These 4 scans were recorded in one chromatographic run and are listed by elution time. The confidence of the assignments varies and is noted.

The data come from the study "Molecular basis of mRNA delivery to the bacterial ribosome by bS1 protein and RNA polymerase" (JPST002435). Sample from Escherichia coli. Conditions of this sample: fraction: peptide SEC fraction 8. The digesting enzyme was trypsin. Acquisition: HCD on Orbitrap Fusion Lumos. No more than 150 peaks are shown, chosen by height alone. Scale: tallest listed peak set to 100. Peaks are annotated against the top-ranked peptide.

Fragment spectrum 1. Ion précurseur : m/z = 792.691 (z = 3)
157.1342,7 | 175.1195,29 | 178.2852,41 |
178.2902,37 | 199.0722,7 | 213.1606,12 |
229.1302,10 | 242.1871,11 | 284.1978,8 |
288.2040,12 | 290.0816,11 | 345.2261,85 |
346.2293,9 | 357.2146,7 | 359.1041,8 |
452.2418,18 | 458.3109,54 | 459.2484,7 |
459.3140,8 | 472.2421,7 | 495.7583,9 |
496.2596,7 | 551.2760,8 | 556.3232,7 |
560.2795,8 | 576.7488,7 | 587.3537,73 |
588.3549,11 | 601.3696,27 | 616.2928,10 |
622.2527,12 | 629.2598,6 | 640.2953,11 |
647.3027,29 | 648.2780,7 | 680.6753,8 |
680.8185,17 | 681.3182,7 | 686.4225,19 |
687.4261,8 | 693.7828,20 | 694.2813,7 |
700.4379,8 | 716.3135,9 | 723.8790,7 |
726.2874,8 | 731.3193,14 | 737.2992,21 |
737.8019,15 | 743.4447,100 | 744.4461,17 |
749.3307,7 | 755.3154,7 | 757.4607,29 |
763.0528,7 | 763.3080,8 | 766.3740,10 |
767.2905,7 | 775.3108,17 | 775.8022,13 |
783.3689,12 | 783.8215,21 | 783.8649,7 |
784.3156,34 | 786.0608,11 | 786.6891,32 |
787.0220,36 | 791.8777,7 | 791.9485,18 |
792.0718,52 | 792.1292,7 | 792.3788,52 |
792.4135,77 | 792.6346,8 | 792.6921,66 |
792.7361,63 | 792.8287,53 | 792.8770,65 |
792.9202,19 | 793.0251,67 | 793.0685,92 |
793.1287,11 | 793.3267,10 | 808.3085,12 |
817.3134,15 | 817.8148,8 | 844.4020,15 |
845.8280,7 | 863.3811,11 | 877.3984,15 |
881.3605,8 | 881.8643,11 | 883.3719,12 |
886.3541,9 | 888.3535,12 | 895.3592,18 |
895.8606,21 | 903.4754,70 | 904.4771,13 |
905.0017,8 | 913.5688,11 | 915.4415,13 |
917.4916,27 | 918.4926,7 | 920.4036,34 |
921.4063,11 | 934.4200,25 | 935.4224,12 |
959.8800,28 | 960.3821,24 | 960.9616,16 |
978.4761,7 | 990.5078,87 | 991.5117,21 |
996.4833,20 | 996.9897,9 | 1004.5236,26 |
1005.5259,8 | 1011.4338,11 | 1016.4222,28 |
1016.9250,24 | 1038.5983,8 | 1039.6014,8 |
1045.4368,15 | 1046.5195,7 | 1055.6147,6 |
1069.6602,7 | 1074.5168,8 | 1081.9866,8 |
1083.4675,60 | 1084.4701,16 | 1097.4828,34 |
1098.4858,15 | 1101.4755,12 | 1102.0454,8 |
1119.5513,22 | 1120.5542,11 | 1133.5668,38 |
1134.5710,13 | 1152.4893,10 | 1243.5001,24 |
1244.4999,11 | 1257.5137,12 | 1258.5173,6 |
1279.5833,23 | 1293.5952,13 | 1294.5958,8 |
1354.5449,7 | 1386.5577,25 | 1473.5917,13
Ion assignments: none made
Top candidate: none found

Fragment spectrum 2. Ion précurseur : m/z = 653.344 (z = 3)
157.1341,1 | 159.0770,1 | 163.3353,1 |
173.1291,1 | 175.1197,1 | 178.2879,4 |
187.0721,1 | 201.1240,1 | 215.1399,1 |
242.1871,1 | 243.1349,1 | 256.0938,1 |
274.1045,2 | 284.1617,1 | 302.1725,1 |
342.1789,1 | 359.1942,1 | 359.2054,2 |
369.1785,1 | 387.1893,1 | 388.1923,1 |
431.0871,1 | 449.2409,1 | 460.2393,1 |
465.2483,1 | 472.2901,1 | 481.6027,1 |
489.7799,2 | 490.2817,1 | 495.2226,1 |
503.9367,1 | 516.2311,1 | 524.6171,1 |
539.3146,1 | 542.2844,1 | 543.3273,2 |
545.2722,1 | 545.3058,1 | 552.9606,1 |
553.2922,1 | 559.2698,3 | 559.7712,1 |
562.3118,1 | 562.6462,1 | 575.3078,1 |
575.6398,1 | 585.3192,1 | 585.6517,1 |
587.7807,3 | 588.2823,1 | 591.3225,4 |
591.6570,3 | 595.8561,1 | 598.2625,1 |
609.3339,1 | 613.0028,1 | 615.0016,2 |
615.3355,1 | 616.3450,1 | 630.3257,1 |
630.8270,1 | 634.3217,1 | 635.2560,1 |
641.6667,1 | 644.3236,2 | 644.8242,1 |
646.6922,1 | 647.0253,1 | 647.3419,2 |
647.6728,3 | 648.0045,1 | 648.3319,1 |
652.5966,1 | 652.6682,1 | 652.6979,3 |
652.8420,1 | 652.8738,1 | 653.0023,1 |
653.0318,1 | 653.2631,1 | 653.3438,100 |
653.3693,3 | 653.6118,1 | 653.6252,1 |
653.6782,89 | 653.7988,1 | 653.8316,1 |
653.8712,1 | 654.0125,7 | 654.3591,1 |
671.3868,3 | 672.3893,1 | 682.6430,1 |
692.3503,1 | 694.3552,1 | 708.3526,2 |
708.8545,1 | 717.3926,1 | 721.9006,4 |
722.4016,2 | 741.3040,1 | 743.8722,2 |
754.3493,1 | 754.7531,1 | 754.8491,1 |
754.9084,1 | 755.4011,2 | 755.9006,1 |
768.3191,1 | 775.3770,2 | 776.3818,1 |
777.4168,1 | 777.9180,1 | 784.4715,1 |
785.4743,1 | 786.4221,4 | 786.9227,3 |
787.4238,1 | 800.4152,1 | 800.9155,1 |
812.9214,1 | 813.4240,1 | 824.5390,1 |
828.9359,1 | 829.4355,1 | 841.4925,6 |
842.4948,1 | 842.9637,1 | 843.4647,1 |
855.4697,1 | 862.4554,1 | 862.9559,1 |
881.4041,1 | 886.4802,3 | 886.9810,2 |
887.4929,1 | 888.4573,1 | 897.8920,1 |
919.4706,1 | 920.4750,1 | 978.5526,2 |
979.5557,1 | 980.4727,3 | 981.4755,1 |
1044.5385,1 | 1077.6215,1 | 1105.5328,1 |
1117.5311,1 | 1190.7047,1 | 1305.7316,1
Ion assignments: 653.3438 is prec^3+ | 841.4925 is y8 | 721.9006 is y13^2+ | 786.4221 is y14^2+ | 591.3225 is y16^3+ | 671.3868 is y6 | 980.4727 is b9 | 591.6570 is y16^3+ isotope | 647.6728 is prec-17^3+ | 587.7807 is b11^2+ | 786.9227 is y14^2+ isotope | 886.4802 is y16^2+ | 559.2698 is b10^2+ | 489.7799 is y9^2+ | 543.3273 is y5 | 978.5526 is y9 | 359.2054 is y3 | 708.3526 is b13^2+ | 722.4016 is y13^2+ isotope | 886.9810 is y16^2+ isotope | 274.1045 is b3 | 615.0016 is y17^3+ | 647.3419 is prec-18^3+ | 743.8722 is b14^2+ | 644.3236 is b12^2+ | 842.9637 is y15^2+ | 881.4041 is b8 | 784.4715 is y7 | 159.0770 is a2 | 842.4948 is y8 isotope | 187.0721 is b2 | 648.0045 is prec-17^3+ isotope | 490.2817 is y9^2+ isotope | 562.3118 is y15^3+ | 768.3191 is b7 | 777.4168 is y14-18^2+ | 1077.6215 is y10 | 562.6462 is y15^3+ isotope | 981.4755 is b9 isotope | 644.8242 is b12^2+ isotope | 472.2901 is y4 | 369.1785 is b4-18 | 615.3355 is y17^3+ isotope | 588.2823 is b11^2+ isotope | 256.0938 is b3-18 | 979.5557 is y9 isotope | 800.4152 is b15^2+ | 708.8545 is b13^2+ isotope | 559.7712 is b10^2+ isotope | 387.1893 is b4 | 173.1291 is SI-28 internal | 777.9180 is y14-18^2+ isotope | 201.1240 is SI internal | 175.1197 is y1 | 595.8561 is y11^2+ | 1190.7047 is y11 | 843.4647 is y15^2+ isotope | 672.3893 is y6 isotope | 539.3146 is y10^2+ | 800.9155 is b15^2+ isotope | 342.1789 is y3-17 | 215.1399 is IE-28 internal | 1117.5311 is b10 | 1305.7316 is y12 | 785.4743 is y7 isotope | 465.2483 is HDIV internal | 495.2226 is IEHD internal | 787.4238 is y14^2+ 2nd isotope | 359.1942 is a4 | 243.1349 is IE internal | 516.2311 is b5
Top candidate: DASIEHDIVHGLQALPSR
Reliability: firm, 99%
Other candidates: none
Backbone bonds with an ion: 16 of 17
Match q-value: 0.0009

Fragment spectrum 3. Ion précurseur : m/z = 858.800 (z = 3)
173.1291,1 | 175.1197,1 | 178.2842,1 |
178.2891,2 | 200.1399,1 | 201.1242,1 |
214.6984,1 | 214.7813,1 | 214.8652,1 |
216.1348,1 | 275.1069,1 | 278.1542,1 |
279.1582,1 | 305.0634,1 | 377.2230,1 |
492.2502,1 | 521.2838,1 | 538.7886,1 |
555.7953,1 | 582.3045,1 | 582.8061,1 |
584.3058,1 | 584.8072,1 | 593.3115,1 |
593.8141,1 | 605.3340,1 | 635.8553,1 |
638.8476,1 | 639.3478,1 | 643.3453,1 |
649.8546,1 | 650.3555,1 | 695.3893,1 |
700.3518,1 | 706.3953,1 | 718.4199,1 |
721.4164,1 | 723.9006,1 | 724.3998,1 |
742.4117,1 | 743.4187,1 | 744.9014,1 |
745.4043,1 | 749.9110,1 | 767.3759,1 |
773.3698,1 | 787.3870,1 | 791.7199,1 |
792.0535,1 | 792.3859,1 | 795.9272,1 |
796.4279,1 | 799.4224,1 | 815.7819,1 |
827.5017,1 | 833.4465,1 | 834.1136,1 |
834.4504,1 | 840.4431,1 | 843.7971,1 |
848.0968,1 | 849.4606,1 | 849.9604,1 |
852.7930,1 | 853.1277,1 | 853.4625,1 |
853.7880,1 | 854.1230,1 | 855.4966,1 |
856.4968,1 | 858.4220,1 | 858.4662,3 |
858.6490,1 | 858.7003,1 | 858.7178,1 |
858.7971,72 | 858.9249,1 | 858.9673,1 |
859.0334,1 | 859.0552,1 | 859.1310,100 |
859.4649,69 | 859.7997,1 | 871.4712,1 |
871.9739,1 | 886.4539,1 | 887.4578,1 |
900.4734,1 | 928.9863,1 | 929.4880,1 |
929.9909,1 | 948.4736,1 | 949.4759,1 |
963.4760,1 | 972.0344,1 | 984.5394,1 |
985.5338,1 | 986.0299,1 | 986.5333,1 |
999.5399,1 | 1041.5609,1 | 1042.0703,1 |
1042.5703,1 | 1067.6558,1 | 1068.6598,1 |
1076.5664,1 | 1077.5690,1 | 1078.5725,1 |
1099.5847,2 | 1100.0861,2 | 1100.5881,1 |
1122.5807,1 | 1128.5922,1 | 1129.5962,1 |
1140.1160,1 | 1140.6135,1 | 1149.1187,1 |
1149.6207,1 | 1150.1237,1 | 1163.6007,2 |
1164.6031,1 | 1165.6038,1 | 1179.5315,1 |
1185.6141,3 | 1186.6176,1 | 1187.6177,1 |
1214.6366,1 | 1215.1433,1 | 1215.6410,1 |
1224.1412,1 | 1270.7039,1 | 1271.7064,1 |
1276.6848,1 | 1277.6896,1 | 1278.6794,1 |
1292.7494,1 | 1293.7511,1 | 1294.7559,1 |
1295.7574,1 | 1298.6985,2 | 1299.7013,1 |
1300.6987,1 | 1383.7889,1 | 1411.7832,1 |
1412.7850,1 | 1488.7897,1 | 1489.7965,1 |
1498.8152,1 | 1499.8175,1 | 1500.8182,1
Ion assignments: 858.7971 is prec^3+ | 1185.6141 is b11 | 1100.0861 is b20^2+ isotope | 1163.6007 is y10 | 1099.5847 is b20^2+ | 1298.6985 is b12 | 948.4736 is y8 | 1100.5881 is b20^2+ 2nd isotope | 1276.6848 is y11 | 1411.7832 is b13 | 1186.6176 is b11 isotope | 278.1542 is y2 | 1299.7013 is b12 isotope | 1164.6031 is y10 isotope | 852.7930 is prec-18^3+ | 853.1277 is prec-18^3+ isotope | 1076.5664 is y9 | 377.2230 is y3 | 929.4880 is b17^2+ isotope | 1412.7850 is b13 isotope | 984.5394 is b8 | 1149.6207 is b21^2+ isotope | 928.9863 is b17^2+ | 1277.6896 is y11 isotope | 584.3058 is b11-18^2+ | 855.4966 is b7 | 949.4759 is y8 isotope | 492.2502 is y4 | 1498.8152 is b14 | 638.8476 is y11^2+ | 833.4465 is y7 | 853.4625 is prec-18^3+ 2nd isotope | 582.3045 is y10^2+ | 1150.1237 is b21^2+ 2nd isotope | 871.9739 is b16^2+ isotope | 1270.7039 is a12 | 1149.1187 is b21^2+ | 593.3115 is b11^2+ | 1214.6366 is b22^2+ | 1077.5690 is y9 isotope | 742.4117 is b6 | 1215.6410 is b22^2+ 2nd isotope | 1128.5922 is b10 | 605.3340 is y5 | 871.4712 is b16^2+ | 538.7886 is y9^2+ | 584.8072 is b11-18^2+ isotope | 1499.8175 is b14 isotope | 1215.1433 is b22^2+ isotope | 718.4199 is y6 | 1271.7064 is a12 isotope | 795.9272 is y15^2+ | 1165.6038 is y10 2nd isotope | 929.9909 is b17^2+ 2nd isotope | 649.8546 is b12^2+ | 216.1348 is SK internal | 639.3478 is y11^2+ isotope | 796.4279 is y15^2+ isotope | 521.2838 is b9^2+ | 723.9006 is y13^2+ | 555.7953 is b10-18^2+ | 582.8061 is y10^2+ isotope | 1300.6987 is b12 2nd isotope | 1140.1160 is b21-18^2+ | 834.4504 is y7 isotope | 856.4968 is b7 isotope | 749.9110 is b14^2+ | 1041.5609 is b9 | 1383.7889 is a13 | 827.5017 is a7 | 650.3555 is b12^2+ isotope | 706.3953 is b13^2+ | 1187.6177 is b11 2nd isotope | 724.3998 is y13^2+ isotope | 1140.6135 is b21-18^2+ isotope | 1500.8182 is b14 2nd isotope | 695.3893 is y12^2+ | 173.1291 is a2 | 743.4187 is b6 isotope | 1129.5962 is b10 isotope | 1078.5725 is y9 2nd isotope | 593.8141 is b11^2+ isotope | 1122.5807 is y20-17^2+ | 201.1242 is b2 | 279.1582 is y2 isotope
Top candidate: SLLRE(me)EIEGSGILSKDDIIDVMK
Reliability: speculative, 35%
Other candidates: SLLREE(me)IEGSGILSKDDIIDVMK [speculative, 35%]; SLLR(me)EEIEGSGILSKDDIIDVMK [speculative, 15%]
The site of the modification is ambiguous.

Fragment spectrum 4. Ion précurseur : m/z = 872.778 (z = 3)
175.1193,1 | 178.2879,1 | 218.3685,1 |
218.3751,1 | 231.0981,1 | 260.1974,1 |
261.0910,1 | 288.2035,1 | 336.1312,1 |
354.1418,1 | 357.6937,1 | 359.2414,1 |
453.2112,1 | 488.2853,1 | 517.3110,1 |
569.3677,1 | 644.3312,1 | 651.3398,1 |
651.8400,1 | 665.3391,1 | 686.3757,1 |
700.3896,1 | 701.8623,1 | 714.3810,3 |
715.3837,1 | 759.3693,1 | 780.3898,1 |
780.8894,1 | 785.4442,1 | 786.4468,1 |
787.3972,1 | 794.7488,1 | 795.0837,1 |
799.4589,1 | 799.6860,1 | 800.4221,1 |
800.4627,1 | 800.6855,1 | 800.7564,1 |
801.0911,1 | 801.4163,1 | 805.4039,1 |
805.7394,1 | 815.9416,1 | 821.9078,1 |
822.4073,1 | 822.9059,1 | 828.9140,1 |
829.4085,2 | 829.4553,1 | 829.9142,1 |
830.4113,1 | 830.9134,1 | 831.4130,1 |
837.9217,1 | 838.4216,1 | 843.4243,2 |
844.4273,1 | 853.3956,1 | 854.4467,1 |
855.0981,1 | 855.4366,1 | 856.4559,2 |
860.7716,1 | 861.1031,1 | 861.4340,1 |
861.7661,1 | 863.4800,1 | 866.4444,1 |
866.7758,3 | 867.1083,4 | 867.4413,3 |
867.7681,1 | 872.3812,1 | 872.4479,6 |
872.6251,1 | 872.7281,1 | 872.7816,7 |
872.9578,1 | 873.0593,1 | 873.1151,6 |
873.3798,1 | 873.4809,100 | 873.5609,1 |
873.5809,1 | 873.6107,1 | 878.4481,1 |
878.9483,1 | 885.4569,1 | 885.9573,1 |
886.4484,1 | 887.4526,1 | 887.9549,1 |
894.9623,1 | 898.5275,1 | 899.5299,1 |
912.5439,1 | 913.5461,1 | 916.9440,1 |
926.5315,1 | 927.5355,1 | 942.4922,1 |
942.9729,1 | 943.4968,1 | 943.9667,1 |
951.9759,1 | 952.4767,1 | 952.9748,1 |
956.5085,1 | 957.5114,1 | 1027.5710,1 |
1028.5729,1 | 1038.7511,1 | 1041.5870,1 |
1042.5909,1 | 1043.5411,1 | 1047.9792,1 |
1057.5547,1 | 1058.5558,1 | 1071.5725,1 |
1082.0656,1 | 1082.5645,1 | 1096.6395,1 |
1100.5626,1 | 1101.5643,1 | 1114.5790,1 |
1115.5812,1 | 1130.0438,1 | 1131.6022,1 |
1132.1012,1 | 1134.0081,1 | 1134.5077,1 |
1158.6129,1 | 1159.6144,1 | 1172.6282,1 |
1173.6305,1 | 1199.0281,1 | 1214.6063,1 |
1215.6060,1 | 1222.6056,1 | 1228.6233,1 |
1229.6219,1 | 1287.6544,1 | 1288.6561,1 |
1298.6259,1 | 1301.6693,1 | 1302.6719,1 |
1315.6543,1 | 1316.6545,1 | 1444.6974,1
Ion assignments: 872.7816 is prec^3+ | 873.1151 is prec^3+ isotope | 867.1083 is prec-18^3+ isotope | 867.4413 is prec-18^3+ 2nd isotope | 866.7758 is prec-18^3+ | 714.3810 is y6 | 829.4085 is y7 | 942.4922 is y8 | 715.3837 is y6 isotope | 1100.5626 is y10 | 175.1193 is y1 | 912.5439 is b8 | 830.4113 is y7 isotope | 867.7681 is prec-18^3+ 3rd isotope | 799.4589 is b7 | 357.6937 is y6^2+ | 1041.5870 is b9 | 952.4767 is b17^2+ isotope | 1043.5411 is y9 | 1214.6063 is y11 | 837.9217 is b15^2+ | 951.9759 is b17^2+ | 1101.5643 is y10 isotope | 885.9573 is b16-17^2+ | 359.2414 is y3 | 1315.6543 is y12 | 1301.6693 is b11 | 943.4968 is y8 isotope | 838.4216 is b15^2+ isotope | 831.4130 is y7 2nd isotope | 231.0981 is b2 | 1172.6282 is b10 | 1042.5909 is b9 isotope | 952.9748 is b17^2+ 2nd isotope | 261.0910 is EM internal | 885.4569 is b16-18^2+ | 288.2035 is y2 | 828.9140 is b15-18^2+ | 913.5461 is b8 isotope | 1298.6259 is y12-17 | 651.3398 is b11^2+ | 942.9729 is b17-18^2+ | 800.4627 is b7 isotope | 700.3896 is b6 | 1444.6974 is y13 | 1302.6719 is b11 isotope | 1173.6305 is b10 isotope | 1316.6545 is y12 isotope | 1215.6060 is y11 isotope | 651.8400 is b11^2+ isotope | 701.8623 is b12^2+ | 787.3972 is b14^2+ | 488.2853 is y4
Top candidate: TD(me)LDKLVIEMETNGTIDPEEAIR
Reliability: fair, 70%
Other candidates: TDLDKLVIE(me)METNGTIDPEEAIR [speculative, 10%]
The site of the modification is ambiguous.